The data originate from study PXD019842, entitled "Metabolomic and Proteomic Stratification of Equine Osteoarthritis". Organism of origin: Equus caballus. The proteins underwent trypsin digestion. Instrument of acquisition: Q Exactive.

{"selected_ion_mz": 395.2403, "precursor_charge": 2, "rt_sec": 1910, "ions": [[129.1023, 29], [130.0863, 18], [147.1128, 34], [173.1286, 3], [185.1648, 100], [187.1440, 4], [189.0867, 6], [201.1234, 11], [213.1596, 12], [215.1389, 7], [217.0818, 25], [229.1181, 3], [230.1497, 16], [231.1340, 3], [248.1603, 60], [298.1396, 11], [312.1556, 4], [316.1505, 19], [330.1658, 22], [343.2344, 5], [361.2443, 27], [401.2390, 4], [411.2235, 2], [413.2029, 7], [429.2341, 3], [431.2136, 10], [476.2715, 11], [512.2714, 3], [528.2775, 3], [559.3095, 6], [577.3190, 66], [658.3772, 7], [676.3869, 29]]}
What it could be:
1. IVTDLTK, probability 80%
2. LVTDLTK, probability 20%
These differ only by I and L, which have the same mass.
Interpreted peaks (top candidate):
185.1648 a2
577.3190 y5
248.1603 y2
147.1128 y1
129.1023 y1-H2O
676.3869 y6
361.2443 y3
217.0818 internal TD
330.1658 internal TDL
316.1505 internal VTD
130.0863 y1-NH3
230.1497 y2-H2O
213.1596 b2
298.1396 internal VTD-H2O
201.1234 internal VT
476.2715 y4
431.2136 internal TDLT
215.1389 internal LT
658.3772 y6-H2O
559.3095 y5-H2O
189.0867 internal TD-CO
343.2344 y3-H2O
187.1440 internal LT-CO
401.2390 a4
312.1556 internal TDL-H2O
429.2341 b4
229.1181 internal DL
173.1286 internal VT-CO
231.1340 y2-NH3
411.2235 b4-H2O